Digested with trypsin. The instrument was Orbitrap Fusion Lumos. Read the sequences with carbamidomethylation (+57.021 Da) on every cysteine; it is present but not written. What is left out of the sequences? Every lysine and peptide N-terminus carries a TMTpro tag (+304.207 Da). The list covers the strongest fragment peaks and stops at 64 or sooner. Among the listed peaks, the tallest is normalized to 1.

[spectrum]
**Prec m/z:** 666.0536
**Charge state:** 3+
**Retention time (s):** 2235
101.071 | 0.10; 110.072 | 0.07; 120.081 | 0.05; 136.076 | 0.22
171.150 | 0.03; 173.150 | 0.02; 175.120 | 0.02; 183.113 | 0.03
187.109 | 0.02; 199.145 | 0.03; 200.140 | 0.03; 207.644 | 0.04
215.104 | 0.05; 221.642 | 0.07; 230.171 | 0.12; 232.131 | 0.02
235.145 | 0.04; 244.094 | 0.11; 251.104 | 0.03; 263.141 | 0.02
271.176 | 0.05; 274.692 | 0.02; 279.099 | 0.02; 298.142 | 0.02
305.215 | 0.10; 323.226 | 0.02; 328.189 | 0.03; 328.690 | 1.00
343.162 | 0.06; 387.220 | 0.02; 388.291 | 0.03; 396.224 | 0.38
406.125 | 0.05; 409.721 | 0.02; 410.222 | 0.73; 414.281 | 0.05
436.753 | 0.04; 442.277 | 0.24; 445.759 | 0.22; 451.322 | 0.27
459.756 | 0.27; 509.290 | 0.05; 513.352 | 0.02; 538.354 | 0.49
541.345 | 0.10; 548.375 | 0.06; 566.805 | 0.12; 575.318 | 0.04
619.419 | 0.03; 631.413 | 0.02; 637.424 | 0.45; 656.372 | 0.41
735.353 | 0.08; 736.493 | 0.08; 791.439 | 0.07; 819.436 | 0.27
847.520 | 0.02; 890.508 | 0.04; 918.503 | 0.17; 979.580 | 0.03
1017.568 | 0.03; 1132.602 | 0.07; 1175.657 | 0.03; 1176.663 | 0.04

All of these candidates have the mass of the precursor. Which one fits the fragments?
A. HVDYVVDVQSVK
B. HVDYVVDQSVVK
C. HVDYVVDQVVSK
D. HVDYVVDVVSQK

C fits best. b and y ions that find a matching peak: 17 for A, 17 for B, 19 for C and 16 for D.

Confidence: firm, 99%
Annotation: 451.322 y1, 538.354 y2, 637.424 y3, 736.493 y4, 979.580 y6, 442.277 b1, 221.642 b1^2+, 541.345 b2, 271.176 b2^2+, 656.372 b3, 328.690 b3^2+, 819.436 b4, 410.222 b4^2+, 918.503 b5, 459.756 b5^2+, 1017.568 b6, 509.290 b6^2+, 1132.602 b7, 566.805 b7^2+, 619.419 y3-H2O, 847.520 y5-NH3, 414.281 a1, 513.352 a2, 791.439 a4, 890.508 a5, 171.150 int. VV-CO, 187.109 int. VS, 199.145 int. VV, 215.104 int. VD, 235.145 int. YV-CO, 244.094 int. DQ, 251.104 int. DY-CO, 263.141 int. YV, 279.099 int. DY, 343.162 int. VDQ, 101.071 Q immonium, 110.072 H immonium, 136.076 Y immonium, 305.215 whole tag